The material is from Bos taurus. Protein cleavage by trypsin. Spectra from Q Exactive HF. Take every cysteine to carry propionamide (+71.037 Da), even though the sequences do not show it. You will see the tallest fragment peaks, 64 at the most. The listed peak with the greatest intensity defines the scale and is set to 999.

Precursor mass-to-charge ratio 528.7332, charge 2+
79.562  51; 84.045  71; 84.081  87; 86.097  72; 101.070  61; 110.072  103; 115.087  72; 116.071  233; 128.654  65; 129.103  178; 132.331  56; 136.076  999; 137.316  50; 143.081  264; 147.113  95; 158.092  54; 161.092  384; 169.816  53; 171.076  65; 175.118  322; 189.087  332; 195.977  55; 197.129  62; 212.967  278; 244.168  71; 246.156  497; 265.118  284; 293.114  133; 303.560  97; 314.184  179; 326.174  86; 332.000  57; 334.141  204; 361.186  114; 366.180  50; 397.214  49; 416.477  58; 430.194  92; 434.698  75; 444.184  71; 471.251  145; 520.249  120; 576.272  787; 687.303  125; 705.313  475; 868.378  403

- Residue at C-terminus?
  R, arginine.

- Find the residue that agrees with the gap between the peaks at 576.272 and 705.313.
  A residue mass of 129.043, that of glutamate (E), matches the observed gap of 129.041.

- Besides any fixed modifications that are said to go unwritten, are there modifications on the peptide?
  None.

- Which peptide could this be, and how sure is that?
  STYESQDAR [99%]

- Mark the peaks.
    136.076 imm(Y)
  576.272 y5
  246.156 y2
  705.313 y6
  868.378 y7
  161.092 a2
  189.087 b2
  175.118 y1
  265.118 internal TY
  334.141 b3-H2O
  293.114 internal YE
  687.303 y6-H2O
  361.186 y3
  434.698 y7++
  84.045 imm(E-H2O)
  171.076 b2-H2O
  101.070 imm(Q)
  158.092 y1-NH3

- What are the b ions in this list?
  b2.

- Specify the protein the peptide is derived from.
  Small ribosomal subunit protein mS39 (PTCD3, Q2KI62), residues 560 to 568.